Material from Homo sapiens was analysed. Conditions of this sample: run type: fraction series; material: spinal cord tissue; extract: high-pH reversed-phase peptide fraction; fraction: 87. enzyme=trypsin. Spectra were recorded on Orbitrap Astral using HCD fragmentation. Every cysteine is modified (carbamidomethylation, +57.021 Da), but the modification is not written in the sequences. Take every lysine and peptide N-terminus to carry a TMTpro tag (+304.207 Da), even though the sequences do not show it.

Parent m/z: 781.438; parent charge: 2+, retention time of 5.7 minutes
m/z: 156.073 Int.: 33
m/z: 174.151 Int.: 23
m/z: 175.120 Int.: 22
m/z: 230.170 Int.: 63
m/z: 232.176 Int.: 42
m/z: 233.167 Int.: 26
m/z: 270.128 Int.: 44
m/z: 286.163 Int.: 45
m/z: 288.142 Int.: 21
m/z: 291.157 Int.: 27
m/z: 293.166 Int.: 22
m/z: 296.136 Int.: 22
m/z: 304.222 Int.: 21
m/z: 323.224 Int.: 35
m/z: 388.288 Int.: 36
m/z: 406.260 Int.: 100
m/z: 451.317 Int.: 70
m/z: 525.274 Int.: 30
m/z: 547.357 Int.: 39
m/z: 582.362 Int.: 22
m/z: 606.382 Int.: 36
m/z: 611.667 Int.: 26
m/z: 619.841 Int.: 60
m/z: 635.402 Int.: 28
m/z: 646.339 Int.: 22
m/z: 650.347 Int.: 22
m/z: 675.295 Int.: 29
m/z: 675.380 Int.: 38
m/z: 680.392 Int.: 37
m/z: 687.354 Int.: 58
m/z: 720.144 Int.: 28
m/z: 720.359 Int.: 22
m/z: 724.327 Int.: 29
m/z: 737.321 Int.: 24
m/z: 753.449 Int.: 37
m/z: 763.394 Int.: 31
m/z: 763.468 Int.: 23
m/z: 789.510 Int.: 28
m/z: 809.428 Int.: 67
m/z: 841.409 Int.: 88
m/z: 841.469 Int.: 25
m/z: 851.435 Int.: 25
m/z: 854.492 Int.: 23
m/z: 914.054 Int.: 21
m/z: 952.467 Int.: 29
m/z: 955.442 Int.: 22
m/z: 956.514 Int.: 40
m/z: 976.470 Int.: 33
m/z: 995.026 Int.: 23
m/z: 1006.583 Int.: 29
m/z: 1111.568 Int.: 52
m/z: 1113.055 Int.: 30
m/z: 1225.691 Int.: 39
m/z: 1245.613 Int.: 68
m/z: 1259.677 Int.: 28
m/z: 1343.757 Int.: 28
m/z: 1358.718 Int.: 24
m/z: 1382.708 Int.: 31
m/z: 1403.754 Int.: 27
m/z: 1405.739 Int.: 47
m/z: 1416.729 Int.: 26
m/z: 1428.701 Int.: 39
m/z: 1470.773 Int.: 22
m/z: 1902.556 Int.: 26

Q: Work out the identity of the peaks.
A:
451.317 y1 +K
680.392 y3 +ND
809.428 y4 +E
956.514 y5 +F
406.260 b1 +T
606.382 b3 +SL
753.449 b4 +F
1111.568 b7 +END

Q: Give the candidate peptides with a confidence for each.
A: TSLFENDK [98%]

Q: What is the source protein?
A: Leucine zipper protein 1 (LUZP1, Q86V48), residues 702 to 709.

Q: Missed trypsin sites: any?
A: No.